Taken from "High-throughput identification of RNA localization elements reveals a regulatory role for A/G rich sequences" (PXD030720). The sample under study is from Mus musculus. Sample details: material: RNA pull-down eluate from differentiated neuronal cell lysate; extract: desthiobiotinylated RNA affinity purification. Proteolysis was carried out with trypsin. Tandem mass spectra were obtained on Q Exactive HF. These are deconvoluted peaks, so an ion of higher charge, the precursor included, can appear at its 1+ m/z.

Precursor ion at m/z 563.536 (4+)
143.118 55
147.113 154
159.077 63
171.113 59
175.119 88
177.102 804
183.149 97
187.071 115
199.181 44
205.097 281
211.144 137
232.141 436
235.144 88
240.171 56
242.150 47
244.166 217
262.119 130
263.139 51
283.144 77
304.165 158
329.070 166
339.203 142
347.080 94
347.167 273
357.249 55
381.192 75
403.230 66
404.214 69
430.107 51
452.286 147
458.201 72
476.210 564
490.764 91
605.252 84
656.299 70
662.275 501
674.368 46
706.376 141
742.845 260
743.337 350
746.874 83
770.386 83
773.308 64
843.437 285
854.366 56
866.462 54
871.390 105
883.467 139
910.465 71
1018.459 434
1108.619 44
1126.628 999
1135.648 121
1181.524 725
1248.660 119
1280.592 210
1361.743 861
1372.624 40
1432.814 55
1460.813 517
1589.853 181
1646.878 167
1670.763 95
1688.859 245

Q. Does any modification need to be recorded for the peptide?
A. No, none to report.

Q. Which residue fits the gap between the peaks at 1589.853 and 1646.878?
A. Gap: 57.025 | Match: glycine (G) | Residue mass: 57.021

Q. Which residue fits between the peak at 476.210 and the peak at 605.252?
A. Here the gap is 129.042, a match for glutamate (E) with its residue mass of 129.043.

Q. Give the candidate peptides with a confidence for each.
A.
  LPLQLDDAIRPEVEGEEDGR	98%

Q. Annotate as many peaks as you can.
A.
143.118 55 ?
147.113 154 ?
159.077 63 ?
171.113 59 ?
175.119 88 y1
177.102 804 ?
183.149 97 a2
187.071 115 ?
199.181 44 ?
205.097 281 ?
211.144 137 b2
232.141 436 y2
235.144 88 ?
240.171 56 ?
242.150 47 ?
244.166 217 ?
262.119 130 ?
263.139 51 ?
283.144 77 ?
304.165 158 ?
329.070 166 ?
339.203 142 internal-PLQ
347.080 94 ?
347.167 273 y3
357.249 55 ?
381.192 75 ?
403.230 66 ?
404.214 69 ?
430.107 51 ?
452.286 147 b4
458.201 72 y4-18
476.210 564 y4
490.764 91 ?
605.252 84 y5
656.299 70 ?
662.275 501 y6
674.368 46 ?
706.376 141 ?
742.845 260 ?
743.337 350 ?
746.874 83 ?
770.386 83 ?
773.308 64 y7-18
843.437 285 ?
854.366 56 ?
866.462 54 b8
871.390 105 ?
883.467 139 ?
910.465 71 ?
1018.459 434 ?
1108.619 44 ?
1126.628 999 ?
1135.648 121 b10
1181.524 725 ?
1248.660 119 ?
1280.592 210 ?
1361.743 861 b12
1372.624 40 ?
1432.814 55 a13
1460.813 517 b13
1589.853 181 b14
1646.878 167 b15
1670.763 95 ?
1688.859 245 ?

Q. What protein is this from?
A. Aspartate--tRNA ligase, cytoplasmic (Dars1, Q922B2), residues 152 to 171.

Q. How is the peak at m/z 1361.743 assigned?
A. At m/z 1361.743: b12, corresponding to the first 12 residues (LPLQLDDAIRPE), charge 1+.

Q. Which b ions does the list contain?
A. b2, b4, b8, b10, b12, b13, b14 and b15.

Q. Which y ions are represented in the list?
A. y1, y2, y3, y4, y5 and y6.